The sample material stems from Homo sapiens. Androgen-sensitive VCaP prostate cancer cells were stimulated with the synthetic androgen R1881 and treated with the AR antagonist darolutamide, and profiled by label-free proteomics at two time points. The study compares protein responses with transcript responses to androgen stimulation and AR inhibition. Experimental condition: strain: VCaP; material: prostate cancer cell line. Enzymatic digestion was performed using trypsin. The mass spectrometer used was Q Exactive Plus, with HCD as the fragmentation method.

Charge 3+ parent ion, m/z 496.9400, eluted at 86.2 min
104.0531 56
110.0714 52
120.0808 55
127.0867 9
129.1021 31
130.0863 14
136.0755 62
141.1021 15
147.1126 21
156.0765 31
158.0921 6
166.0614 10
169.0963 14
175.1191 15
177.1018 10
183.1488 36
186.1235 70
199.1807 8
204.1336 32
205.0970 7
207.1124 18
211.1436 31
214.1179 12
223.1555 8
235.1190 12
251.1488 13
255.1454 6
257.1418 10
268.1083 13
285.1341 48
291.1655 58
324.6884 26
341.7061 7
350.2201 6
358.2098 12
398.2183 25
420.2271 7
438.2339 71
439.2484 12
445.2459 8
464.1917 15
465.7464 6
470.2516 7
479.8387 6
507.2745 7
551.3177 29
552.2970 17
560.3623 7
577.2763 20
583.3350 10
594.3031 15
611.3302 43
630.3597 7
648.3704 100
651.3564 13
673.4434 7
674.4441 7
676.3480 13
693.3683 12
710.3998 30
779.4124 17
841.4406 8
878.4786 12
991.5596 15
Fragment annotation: 104.0531 (M immonium) | 110.0714 (H immonium) | 120.0808 (F immonium) | 129.1021 (y(1)-H2O+) | 130.0863 (y(1)-NH3+) | 147.1126 (y(1)+) | 183.1488 (int PL-CO) | 186.1235 (a(2)+) | 204.1336 (y(2)+) | 211.1436 (int PL) | 214.1179 (b(2)+) | 223.1555 (int HL-CO) | 251.1488 (int HL) | 285.1341 (int FH) | 291.1655 (y(3)+) | 324.6884 (y(6)++) | 350.2201 (int HLV) | 358.2098 (int PLF) | 398.2183 (int FHL) | 420.2271 (y(4)-H2O+) | 438.2339 (y(4)+) | 445.2459 (int PLFS) | 551.3177 (y(5)+) | 583.3350 (a(5)+) | 594.3031 (b(5)-NH3+) | 611.3302 (b(5)+) | 630.3597 (y(6)-H2O+) | 648.3704 (y(6)+) | 693.3683 (b(6)-NH3+) | 710.3998 (b(6)+) | 779.4124 (y(7)+) | 841.4406 (b(7)+) | 878.4786 (y(8)+) | 991.5596 (y(9)+)
Possible sequences: {"NVFHLVMPLFSGK": "very strong"}
Modified residues: none
Chemical formula: C71H109N17O16S
Calculated monoisotopic mass: 1487.7959 Da
Precursor mass error: +1.5 ppm
Backbone bonds with an ion: 10 of 12
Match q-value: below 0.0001
From protein: Nuclear exosome regulator NRDE2 (NRDE2, Q9H7Z3)
Protein positions: 715-727